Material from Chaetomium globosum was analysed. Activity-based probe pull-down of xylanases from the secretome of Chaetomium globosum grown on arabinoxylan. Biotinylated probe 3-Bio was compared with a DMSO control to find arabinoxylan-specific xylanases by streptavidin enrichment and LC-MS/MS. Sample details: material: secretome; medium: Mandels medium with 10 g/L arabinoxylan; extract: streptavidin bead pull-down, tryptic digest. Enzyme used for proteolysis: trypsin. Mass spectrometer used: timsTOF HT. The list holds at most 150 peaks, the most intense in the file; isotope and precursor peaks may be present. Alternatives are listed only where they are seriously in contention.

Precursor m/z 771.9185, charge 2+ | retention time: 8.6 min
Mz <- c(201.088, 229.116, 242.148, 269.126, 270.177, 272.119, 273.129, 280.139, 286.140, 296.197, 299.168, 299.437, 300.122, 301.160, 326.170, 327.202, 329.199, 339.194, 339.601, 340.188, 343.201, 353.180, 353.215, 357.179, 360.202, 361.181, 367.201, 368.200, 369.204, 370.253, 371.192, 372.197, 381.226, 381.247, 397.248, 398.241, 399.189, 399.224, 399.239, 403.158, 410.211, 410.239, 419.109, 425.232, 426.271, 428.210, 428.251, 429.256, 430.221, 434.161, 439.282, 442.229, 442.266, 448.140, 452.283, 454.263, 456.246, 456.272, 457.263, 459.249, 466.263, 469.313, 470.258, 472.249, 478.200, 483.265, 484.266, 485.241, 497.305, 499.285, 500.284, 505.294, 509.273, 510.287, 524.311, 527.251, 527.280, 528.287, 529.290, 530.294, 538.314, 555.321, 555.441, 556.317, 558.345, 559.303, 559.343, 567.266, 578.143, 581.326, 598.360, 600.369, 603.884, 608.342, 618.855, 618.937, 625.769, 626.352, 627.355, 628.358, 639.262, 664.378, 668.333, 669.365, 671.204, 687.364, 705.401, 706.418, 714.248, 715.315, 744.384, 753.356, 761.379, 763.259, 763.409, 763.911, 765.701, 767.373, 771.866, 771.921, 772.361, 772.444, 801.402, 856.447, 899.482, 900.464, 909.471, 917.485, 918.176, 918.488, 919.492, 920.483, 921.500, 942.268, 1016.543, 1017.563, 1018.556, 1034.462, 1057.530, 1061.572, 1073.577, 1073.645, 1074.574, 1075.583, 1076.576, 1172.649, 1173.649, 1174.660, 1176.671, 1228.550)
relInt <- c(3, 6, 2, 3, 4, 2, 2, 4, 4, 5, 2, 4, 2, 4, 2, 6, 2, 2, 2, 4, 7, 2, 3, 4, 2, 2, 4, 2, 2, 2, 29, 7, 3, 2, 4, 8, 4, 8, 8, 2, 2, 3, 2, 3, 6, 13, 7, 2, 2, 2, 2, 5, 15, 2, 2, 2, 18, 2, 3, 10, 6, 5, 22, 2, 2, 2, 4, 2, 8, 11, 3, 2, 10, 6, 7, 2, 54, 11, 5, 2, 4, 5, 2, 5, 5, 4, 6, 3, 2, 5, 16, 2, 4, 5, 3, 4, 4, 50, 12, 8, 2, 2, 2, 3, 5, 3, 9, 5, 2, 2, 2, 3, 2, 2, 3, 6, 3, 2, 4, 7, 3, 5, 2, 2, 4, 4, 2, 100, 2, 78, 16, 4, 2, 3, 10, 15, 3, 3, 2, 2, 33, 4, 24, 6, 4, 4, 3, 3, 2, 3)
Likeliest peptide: VAAEVGVPDFVVNAR
P(correct): 99%
Mods: none; Chemical formula: C69H111N19O21; Monoisotopic mass: 1541.8202 Da; Precursor error: +1.5 ppm; Share of listed intensity explained: 59%; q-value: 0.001; Protein match: Uncharacterized protein (CHGG_03636, Q2H818); Precursor neutral mass: 1541.822 Da
Peak annotations: y(8) 917.485; y(8) 13C 918.488; b(6) 527.280; b(7) 626.352; y(10) 1073.577; b(4) 371.192; y(10) 13C 1074.574; b(5) 470.258; a(7) 598.360; y(8) 13C2 919.492; a(5) 442.266; b(7) 13C 627.355; b(6) 13C 528.287; a(6) 499.285; y(8)(2+) 459.249; y(9) 1016.543; b(6)-H2O 509.273; y(6) 705.401; b(7) 13C2 628.358; b(4) 13C 372.197; precursor(2+) 771.921; y(10) 13C2 1075.583; b(6) 13C2 529.290; b(7)-H2O 608.342; y(5) 558.345; y(11) 1172.649; internal AEVG 357.179; y(8)-H2O 899.482; internal EVG 286.140; y(8)-NH3 900.464; precursor-NH3(2+) 763.409; a(6) 13C 500.284; y(11) 13C 1173.649; internal AE 201.088; y(11) 13C2 1174.660; b(3) 242.148; b(4)-H2O 353.180; y(3) 360.202; b(6) 13C3 530.294